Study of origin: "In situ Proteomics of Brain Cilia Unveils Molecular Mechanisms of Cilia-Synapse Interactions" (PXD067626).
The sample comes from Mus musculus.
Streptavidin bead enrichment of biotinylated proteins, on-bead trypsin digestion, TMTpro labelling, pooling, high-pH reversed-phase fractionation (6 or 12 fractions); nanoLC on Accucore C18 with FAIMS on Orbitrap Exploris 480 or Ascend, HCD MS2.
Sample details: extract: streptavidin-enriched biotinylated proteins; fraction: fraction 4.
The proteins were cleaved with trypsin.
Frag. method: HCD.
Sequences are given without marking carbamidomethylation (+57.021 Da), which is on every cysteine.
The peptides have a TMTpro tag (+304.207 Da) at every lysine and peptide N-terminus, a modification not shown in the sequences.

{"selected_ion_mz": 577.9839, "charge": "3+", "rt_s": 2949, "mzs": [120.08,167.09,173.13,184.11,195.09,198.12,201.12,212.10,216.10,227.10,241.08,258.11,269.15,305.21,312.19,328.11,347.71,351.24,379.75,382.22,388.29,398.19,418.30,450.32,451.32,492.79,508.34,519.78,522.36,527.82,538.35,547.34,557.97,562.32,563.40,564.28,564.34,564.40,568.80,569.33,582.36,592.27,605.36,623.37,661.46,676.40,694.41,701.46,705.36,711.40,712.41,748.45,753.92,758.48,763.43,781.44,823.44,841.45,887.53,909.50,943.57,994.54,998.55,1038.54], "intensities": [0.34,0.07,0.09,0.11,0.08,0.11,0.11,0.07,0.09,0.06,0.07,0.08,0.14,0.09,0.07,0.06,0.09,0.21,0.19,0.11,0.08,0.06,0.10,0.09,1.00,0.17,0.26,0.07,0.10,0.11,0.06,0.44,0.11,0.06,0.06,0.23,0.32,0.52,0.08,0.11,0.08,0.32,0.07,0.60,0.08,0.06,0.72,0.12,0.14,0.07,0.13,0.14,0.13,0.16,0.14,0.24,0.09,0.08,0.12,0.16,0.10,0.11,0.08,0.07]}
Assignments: y1 (451.32) | y2 (508.34) | y3 (623.37) | y3^2+ (312.19) | y4^2+ (347.71) | y5 (823.44) | y7^2+ (519.78) | b1 (418.30) | b2 (547.34) | b3 (694.41) | b4 (781.44) | b5 (909.50) | b6 (1038.54) | y3-18 (605.36) | b3-18 (676.40) | b4-18 (763.43) | internal SQ (216.10) | internal QE (258.11) | F immonium (120.08) | intact tag (305.21)
Rank 1: LEFSQEAN[Deamidated]GK
Chance of being right: 99%
Lower-ranked matches: none in contention
Modifications: deamidation on N8; Chemical formula: C64[13C]14H124N14[15N]4O25; Mass error: -2.2 ppm; Intensity explained: 47%; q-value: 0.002; From protein: Ras-related protein Rab-33A (Rab33a, P97950); Protein positions: 223-232; Observed mass: 1730.930 Da; Residues whose order the peaks leave open: none